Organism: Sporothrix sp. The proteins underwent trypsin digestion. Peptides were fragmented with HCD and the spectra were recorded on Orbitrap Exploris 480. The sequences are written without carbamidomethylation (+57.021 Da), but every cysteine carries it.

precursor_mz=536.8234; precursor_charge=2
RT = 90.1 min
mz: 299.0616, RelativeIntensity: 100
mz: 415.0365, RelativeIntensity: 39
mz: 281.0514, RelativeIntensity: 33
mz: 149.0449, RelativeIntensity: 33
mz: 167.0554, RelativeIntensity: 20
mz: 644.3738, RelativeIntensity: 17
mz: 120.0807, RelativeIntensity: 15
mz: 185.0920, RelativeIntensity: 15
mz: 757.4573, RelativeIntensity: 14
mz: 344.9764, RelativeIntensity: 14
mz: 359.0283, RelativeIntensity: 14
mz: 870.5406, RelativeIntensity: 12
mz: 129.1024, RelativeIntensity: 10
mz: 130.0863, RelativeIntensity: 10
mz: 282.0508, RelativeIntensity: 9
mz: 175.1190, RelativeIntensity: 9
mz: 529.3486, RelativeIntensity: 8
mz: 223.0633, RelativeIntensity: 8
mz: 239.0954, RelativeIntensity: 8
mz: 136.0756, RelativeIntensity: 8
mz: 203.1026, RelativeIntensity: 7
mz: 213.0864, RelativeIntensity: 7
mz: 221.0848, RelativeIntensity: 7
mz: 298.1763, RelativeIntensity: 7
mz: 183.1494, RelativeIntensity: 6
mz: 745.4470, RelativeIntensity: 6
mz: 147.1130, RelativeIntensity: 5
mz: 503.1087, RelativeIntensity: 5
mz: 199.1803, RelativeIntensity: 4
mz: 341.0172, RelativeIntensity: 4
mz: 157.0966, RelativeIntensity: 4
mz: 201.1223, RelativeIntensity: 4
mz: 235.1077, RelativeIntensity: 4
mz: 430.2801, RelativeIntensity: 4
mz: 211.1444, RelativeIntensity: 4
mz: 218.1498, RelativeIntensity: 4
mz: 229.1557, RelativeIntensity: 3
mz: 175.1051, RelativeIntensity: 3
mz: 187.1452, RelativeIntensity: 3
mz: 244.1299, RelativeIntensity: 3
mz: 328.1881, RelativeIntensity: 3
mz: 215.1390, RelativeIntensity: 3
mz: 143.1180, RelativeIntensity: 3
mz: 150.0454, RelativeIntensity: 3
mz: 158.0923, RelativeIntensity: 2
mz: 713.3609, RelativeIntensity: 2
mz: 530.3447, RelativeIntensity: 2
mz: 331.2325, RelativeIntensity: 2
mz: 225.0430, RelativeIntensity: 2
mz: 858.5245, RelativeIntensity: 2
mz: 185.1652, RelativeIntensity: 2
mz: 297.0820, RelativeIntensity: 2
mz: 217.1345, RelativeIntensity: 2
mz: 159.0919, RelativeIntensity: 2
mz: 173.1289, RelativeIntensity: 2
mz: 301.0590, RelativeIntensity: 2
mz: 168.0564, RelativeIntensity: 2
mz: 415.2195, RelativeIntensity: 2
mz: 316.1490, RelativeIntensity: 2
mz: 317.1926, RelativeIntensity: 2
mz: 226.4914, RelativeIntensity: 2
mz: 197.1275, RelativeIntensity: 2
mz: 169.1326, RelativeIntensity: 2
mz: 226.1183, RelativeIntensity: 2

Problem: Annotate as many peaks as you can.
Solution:
y_1-NH3 158.0923
a_2 175.1051
y_1 175.1190
b_2-H2O 185.0920
b_2 203.1026
b_3-H2O 298.1763
y_3 317.1926
y_4 430.2801
y_5 529.3486
y_6 644.3738
y_7 757.4573
y_8 870.5406

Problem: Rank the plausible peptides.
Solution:
1. TTLLDVLAAR, 99%

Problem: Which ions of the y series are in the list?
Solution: y1, y3, y4, y5, y6, y7 and y8.

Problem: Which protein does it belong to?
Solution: Multidrug resistance protein (CDR1_1, A0ABP0AT37, Sporothrix eucalyptigena), residues 896 to 905 (not unique: other genes encoding it, 1).